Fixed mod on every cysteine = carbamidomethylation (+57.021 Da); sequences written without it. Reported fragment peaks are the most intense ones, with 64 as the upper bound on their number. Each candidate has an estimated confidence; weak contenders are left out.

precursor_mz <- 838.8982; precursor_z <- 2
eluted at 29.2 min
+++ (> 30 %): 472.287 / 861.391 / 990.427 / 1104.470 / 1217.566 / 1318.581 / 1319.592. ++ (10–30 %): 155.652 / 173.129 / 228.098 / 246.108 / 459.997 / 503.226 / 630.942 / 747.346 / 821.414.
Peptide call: SASLTLNENCDPTVR [99%]
Share of listed intensity explained: 63% | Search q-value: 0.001 | Protein's organism: Escherichia coli | Measured neutral mass: 1675.782 Da | Peptide ends: one end was not made by the enzyme | Order taken from the database: S1-S3, L4-T5, C10-D11, P12-R15
Assigned peaks: y4 472.287, y9 1104.470, y10 1217.566, y7 861.391, y8 990.427, b3-H2O 228.098, b3 246.108, y6 747.346

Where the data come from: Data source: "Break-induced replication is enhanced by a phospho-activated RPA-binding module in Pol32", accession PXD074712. Organisms in this study: Escherichia coli and Saccharomyces cerevisiae. Sample conditions: material: recombinant Trx-Pol32 RBM (aa 248-264) fusion protein expressed in E. coli; treatment: in vitro kinase reaction with TAP-tagged Rim11. The enzyme used for digestion was trypsin. Tandem mass spectra were obtained on Orbitrap Exploris 480 by means of HCD fragmentation.